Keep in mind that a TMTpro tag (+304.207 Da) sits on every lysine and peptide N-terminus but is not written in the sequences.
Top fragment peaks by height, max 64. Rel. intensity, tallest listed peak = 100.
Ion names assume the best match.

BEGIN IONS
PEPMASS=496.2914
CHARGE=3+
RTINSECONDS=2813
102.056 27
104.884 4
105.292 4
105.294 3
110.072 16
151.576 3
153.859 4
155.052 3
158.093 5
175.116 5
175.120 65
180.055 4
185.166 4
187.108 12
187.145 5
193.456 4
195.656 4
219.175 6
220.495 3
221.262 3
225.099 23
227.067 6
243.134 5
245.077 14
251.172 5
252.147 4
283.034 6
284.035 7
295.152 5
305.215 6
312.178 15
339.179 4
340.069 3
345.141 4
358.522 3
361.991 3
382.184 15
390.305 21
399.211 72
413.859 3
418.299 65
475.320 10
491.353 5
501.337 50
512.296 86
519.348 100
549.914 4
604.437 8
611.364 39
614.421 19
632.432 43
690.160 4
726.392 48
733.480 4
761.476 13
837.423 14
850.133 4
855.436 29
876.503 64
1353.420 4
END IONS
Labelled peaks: 175.120 is y1, 312.178 is y2, 399.211 is y3, 512.296 is y4, 611.364 is y5, 726.392 is y6, 855.436 is y7, 418.299 is b1, 519.348 is b2, 632.432 is b3, 761.476 is b4, 876.503 is b5, 158.093 is y1-NH3, 295.152 is y2-NH3, 382.184 is y3-NH3, 837.423 is y7-H2O, 501.337 is b2-H2O, 614.421 is b3-H2O, 390.305 is a1, 491.353 is a2, 604.437 is a3, 733.480 is a4, 225.099 is SH internal, 227.067 is ED-H2O internal, 243.134 is LE internal, 245.077 is ED internal, 102.056 is imm. E, 110.072 is imm. H, 305.215 is tag ion
Assignment: ITLEDVISHR
How sure: 99%
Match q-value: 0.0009
Protein: Ras GTPase-activating-like protein IQGAP2 (Iqgap2, Q3UQ44)
Precursor neutral mass: 1485.852 Da

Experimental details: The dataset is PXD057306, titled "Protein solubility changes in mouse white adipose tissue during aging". The biological source of the sample is Mus musculus. The sample: run type: fraction series; material: white adipose tissue; fraction: basic pH reverse phase fraction 40. The protease used was trypsin. Spectra from Q Exactive HF, fragmentation method HCD.